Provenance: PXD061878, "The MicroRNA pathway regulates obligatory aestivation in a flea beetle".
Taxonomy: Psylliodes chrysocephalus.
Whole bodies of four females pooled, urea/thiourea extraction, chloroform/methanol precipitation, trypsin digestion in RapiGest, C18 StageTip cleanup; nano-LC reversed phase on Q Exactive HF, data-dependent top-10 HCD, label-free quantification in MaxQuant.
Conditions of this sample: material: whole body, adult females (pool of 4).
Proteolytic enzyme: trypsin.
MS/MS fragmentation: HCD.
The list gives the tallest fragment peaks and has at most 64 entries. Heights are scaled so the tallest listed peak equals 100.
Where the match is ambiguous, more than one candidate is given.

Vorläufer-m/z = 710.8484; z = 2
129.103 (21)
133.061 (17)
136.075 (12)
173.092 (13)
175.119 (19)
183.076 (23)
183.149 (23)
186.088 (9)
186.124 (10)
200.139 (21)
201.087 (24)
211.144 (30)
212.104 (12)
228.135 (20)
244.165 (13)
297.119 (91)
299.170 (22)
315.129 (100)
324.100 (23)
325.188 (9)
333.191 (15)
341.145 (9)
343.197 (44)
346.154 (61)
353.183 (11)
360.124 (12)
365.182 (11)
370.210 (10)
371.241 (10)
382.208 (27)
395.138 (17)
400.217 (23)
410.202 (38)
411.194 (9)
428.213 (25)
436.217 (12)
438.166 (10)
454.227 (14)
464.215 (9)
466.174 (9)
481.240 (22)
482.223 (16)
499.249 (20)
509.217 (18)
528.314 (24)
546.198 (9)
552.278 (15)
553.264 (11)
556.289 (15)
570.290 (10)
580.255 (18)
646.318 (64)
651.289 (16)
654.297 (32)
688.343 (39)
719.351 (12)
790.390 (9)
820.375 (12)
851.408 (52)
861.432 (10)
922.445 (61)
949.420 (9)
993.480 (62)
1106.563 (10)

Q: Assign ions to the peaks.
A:
mz,ion
133.061,y1
343.197,y3
528.314,y5
688.343,y6
851.408,y7
922.445,y8
993.480,y9
1106.563,y10
201.087,b2
315.129,b3
428.213,b4
499.249,b5
570.290,b6
228.135,y2-H2O
325.188,y3-H2O
183.076,b2-H2O
297.119,b3-H2O
410.202,b4-H2O
481.240,b5-H2O
482.223,b5-NH3
552.278,b6-H2O
553.264,b6-NH3
173.092,a2
400.217,a4
183.149,internal-PI-CO
186.088,internal-AN
186.124,internal-GK
211.144,internal-PI
299.170,internal-ANL
324.100,internal-YC(cam)
346.154,internal-C(cam)GK
370.210,internal-ANLA
395.138,internal-AYC(cam)
466.174,internal-AAYC(cam)
509.217,internal-YC(cam)GK
136.075,imm Y

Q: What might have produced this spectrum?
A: EANLAAYC(cam)GKPIN
Reliability: 99%

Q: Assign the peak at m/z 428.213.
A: Peak at m/z 428.213, assigned b4: the first 4 residues (EANL), charge 1+.

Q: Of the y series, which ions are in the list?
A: y1, y3, y5, y6, y7, y8, y9 and y10.